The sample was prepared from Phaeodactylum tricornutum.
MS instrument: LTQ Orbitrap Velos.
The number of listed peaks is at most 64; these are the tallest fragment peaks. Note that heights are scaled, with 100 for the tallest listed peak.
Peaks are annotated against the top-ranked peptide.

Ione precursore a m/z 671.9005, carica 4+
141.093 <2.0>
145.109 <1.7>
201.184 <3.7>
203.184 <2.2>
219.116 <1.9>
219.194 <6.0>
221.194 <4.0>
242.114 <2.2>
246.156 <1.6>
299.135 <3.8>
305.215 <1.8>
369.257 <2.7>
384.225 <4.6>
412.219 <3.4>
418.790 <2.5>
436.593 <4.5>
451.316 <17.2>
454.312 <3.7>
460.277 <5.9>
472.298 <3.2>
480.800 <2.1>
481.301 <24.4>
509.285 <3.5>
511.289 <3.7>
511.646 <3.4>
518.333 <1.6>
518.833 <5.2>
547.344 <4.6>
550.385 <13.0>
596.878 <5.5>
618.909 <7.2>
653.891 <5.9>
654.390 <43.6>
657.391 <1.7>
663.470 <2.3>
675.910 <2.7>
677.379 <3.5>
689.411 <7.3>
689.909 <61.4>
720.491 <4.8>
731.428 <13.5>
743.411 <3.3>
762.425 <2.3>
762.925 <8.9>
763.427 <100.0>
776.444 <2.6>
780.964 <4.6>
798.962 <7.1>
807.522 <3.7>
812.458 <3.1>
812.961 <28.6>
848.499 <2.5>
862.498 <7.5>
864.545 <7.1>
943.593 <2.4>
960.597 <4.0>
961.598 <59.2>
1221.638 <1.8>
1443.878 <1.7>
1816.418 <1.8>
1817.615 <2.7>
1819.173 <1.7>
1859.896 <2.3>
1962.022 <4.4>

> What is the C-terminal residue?
It is lysine (K).

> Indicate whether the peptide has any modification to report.
Yes, modified as follows: an iTRAQ 8-plex tag on the N-terminus, an iTRAQ 8-plex tag on K1, oxidation on M9 and an iTRAQ 8-plex tag on K18.

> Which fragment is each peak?
242.114  PGS internal
299.135  PGSG internal
305.215  tag ion
369.257  b(1)^2
412.219  PGSGL internal
418.790  b(2)^2
451.316  y(1)
454.312  b(3)^2
472.298  y(7)-H2O^2
481.301  y(7)^2
511.289  PGSGLV internal
518.833  b(4)^2
547.344  b(5)^2
550.385  y(2)
596.878  b(6)^2
653.891  y(10)^2
654.390  b(7)^2
663.470  y(3)
689.411  y(11)^2
689.909  b(8)^2
720.491  y(4)
763.427  b(9)^2
807.522  y(5)
812.961  b(10)^2
862.498  b(11)^2
864.545  y(6)
943.593  y(7)-H2O
961.598  y(7)

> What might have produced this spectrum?
[iTRAQ8plex]-K[iTRAQ8plex]VAEGVDAM[Oxidation]VVPGSGLVK[iTRAQ8plex] - firm